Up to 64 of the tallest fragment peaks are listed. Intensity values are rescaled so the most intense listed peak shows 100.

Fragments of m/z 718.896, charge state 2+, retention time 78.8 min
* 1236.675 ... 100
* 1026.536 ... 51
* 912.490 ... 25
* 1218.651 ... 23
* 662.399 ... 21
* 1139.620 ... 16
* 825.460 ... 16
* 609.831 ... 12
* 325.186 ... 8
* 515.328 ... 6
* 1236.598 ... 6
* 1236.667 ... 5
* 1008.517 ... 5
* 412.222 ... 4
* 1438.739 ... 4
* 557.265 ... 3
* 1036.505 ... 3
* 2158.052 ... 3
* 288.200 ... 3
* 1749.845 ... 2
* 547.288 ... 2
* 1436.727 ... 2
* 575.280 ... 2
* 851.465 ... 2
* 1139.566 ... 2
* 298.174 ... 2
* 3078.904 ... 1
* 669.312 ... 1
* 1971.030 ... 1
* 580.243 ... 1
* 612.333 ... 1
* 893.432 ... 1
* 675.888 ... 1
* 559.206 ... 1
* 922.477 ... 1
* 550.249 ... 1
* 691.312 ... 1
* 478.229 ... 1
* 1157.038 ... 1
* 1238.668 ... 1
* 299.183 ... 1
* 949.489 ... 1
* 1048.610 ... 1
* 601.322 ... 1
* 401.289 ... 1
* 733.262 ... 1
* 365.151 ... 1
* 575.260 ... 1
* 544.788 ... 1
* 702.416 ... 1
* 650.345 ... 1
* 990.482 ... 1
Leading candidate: SLPLNSYFNIIR
Confidence: 80%
Alternative assignments: SLPINSYFNIIR (15%)
The sequence fits with Ile and with Leu.
Fragment annotation, taking the likeliest candidate: y2 (288.200); b3 (298.174); PLN internal (325.186); y3 (401.289); LNSY internal (478.229); y4 (515.328); PLNSY internal (575.280); y10-H2O²⁺ (609.831); b6 (612.333); y5 (662.399); y6 (825.460); y7 (912.490); y8-H2O (1008.517); y8 (1026.536); b9 (1036.505); y9 (1139.620); y10-H2O (1218.651); y10 (1236.675)

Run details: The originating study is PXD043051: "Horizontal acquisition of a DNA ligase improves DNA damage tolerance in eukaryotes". Species sampled: Adineta vaga. Recorded for this sample: material: whole animal soluble protein extract. The protease here was trypsin. Instrument | timsTOF Pro.